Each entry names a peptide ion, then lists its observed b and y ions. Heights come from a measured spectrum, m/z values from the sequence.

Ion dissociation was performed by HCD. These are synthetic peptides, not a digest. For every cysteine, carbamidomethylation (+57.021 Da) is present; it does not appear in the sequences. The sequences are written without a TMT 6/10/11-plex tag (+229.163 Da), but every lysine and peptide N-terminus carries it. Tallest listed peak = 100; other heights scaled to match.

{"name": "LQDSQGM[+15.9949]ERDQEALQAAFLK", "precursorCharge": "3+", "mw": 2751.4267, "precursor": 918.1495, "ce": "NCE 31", "m_z": [343.254, 376.276, 489.360, 586.340, 636.428, 703.333, 707.465, 778.502, 809.959, 906.561, 987.973, 1059.010, 1084.054, 1090.682], "h": [20, 40, 40, 100, 40, 20, 40, 40, 20, 20, 20, 20, 60, 20], "assignment": ["b1", "y1", "y2", "b3", "y3", "b10^2+", "y4", "y5", "y12^2+", "y6", "b15^2+", "b17^2+", "y17^2+", "y8"]}

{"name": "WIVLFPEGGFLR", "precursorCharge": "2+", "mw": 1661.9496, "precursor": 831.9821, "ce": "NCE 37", "m_z": [175.119, 288.203, 416.250, 435.271, 492.293, 529.334, 549.314, 628.402, 678.357, 741.486, 775.410, 888.555, 922.478, 1035.562, 1114.650, 1134.631, 1228.693, 1247.715, 1375.761], "h": [41, 3, 100, 2, 3, 77, 56, 79, 3, 75, 51, 49, 46, 51, 5, 66, 7, 64, 2], "assignment": ["y1", "y2", "b1", "y3", "y4", "b2", "y5", "b3", "y6", "b4", "y7", "b5", "y8", "y9", "b7", "y10", "b9", "y11", "b10"]}

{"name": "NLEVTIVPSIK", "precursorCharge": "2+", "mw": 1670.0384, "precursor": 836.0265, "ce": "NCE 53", "m_z": [344.213, 376.276, 457.297, 489.360, 576.392, 586.340, 673.445, 685.408, 786.456], "h": [100, 22, 38, 6, 5, 76, 10, 19, 10], "assignment": ["b1", "y1", "b2", "y2", "y3", "b3", "y4", "b4", "b5"]}

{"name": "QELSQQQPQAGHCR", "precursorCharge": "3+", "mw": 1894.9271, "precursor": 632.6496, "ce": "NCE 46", "m_z": [175.119, 236.608, 335.150, 358.229, 472.209, 487.271, 529.230, 600.267, 600.355, 687.387, 728.326, 815.446, 825.378, 943.505, 953.437, 1081.496], "h": [12, 1, 10, 32, 3, 100, 13, 14, 40, 30, 9, 14, 38, 4, 2, 1], "assignment": ["y1", "y3^2+", "y2", "b1", "y3", "b2", "y4", "y5", "b3", "b4", "y6", "b5", "y7", "b6", "y8", "y9"]}

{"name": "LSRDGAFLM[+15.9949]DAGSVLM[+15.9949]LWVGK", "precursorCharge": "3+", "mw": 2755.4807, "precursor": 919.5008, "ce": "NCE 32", "m_z": [293.697, 343.254, 351.211, 376.276, 430.286, 433.297, 488.774, 532.366, 545.316, 586.387, 595.862, 618.834, 676.348, 701.414, 711.866, 718.445, 740.377, 758.436, 783.893, 829.473, 831.529, 833.427, 834.439, 889.969, 890.981, 963.487, 976.541, 978.564, 1020.029, 1089.625, 1091.648, 1113.068, 1162.603, 1351.688, 1405.807, 1479.746, 1665.847, 1778.931], "h": [1, 9, 14, 26, 2, 100, 3, 78, 6, 3, 2, 4, 29, 12, 9, 75, 12, 1, 31, 4, 38, 32, 8, 32, 12, 25, 6, 13, 11, 6, 12, 3, 4, 6, 4, 2, 3, 2], "assignment": ["b3^2+", "b1", "b4^2+", "y1", "b2", "y2", "b7^2+", "y3", "b8^2+", "b3", "y8^2+", "b9^2+", "b10^2+", "b4", "b11^2+", "y4", "b12^2+", "b5", "b13^2+", "b6", "y5", "b14^2+", "y13^2+", "b15^2+", "y14^2+", "b16^2+", "b7", "y6", "b17^2+", "b8", "y7", "b18^2+", "b19^2+", "b10", "y11", "b12", "b14", "b15"]}

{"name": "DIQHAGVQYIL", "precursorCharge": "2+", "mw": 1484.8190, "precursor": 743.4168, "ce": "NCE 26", "m_z": [345.197, 397.722, 426.232, 475.766, 536.308, 539.796, 586.340, 621.327, 677.869, 723.399, 794.436, 851.457, 900.494, 950.526, 1078.584, 1241.648], "h": [1, 2, 6, 12, 3, 59, 4, 100, 65, 8, 7, 4, 2, 13, 5, 2], "assignment": ["b1", "b5^2+", "b6^2+", "b7^2+", "y4", "b8^2+", "b3", "b9^2+", "b10^2+", "b4", "b5", "b6", "y8", "b7", "b8", "b9"]}

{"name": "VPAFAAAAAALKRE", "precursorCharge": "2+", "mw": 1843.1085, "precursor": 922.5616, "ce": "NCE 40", "m_z": [304.162, 329.239, 426.291, 497.328, 644.397, 661.419, 674.401, 709.919, 715.434, 758.446, 786.471, 845.541, 857.508, 916.578, 987.615, 999.582, 1058.652, 1129.689, 1183.704, 1200.726, 1347.795, 1418.832, 1515.885], "h": [3, 100, 5, 8, 10, 3, 3, 2, 5, 21, 4, 4, 3, 4, 7, 2, 6, 8, 4, 9, 5, 4, 48], "assignment": ["y2", "b1", "b2", "b3", "b4", "y3", "y11^2+", "y12^2+", "b5", "y13^2+", "b6", "y5", "b7", "y6", "y7", "b9", "y8", "y9", "b11", "y10", "y11", "y12", "y13"]}

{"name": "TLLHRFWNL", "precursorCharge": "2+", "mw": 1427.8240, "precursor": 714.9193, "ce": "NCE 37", "m_z": [246.145, 331.218, 347.726, 425.777, 444.302, 499.311, 557.386, 592.351, 649.372, 694.445, 735.394, 872.453, 985.537, 1098.621], "h": [10, 69, 17, 58, 73, 20, 100, 41, 75, 39, 25, 54, 41, 37], "assignment": ["y2", "b1", "b4^2+", "b5^2+", "b2", "b6^2+", "b3", "b7^2+", "b8^2+", "b4", "y5", "y6", "y7", "y8"]}

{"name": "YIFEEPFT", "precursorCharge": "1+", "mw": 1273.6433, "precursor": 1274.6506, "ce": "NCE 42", "m_z": [267.134, 364.187, 393.234, 506.318, 653.386, 782.429, 911.471], "h": [2, 1, 100, 45, 20, 10, 1], "assignment": ["y2", "y3", "b1", "b2", "b3", "b4", "b5"]}